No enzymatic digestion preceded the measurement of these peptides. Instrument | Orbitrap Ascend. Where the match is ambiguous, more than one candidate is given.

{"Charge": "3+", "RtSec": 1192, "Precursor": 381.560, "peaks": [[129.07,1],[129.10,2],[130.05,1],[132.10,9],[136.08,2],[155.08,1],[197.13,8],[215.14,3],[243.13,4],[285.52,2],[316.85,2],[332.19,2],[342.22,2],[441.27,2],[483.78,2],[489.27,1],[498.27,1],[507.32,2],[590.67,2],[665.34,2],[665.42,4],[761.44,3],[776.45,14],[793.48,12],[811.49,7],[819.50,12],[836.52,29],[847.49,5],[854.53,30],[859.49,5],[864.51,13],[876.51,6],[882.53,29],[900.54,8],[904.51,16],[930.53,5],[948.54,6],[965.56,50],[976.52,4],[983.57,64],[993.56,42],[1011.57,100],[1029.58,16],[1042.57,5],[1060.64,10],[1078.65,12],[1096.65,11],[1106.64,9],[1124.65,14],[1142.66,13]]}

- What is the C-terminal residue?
  The residue is leucine or isoleucine (L/I).

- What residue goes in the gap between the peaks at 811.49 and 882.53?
  Between the peaks lies a gap of 71.04, matching alanine (A), for which the residue mass is 71.04.

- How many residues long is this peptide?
  9 residues long.

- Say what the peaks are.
  132.10 -> y1+; 900.54 -> y7+; 507.32 -> y8++; 243.13 -> b2+; 342.22 -> b5++; 811.49 -> b6+; 882.53 -> b7+; 1011.57 -> b8+; 665.42 -> b5-H2O+; 793.48 -> b6-H2O+; 864.51 -> b7-H2O+; 993.56 -> b8-H2O+; 215.14 -> a2+; 854.53 -> a7+; 983.57 -> a8+; 1142.66 -> prec+

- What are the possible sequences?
  - ELRKRQAEL [0.99]

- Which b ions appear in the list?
  b2, b5, b6, b7 and b8.

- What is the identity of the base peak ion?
  Peak m/z 1011.57 -> b8+: the first 8 residues (ELRKRQAE), charge 1+.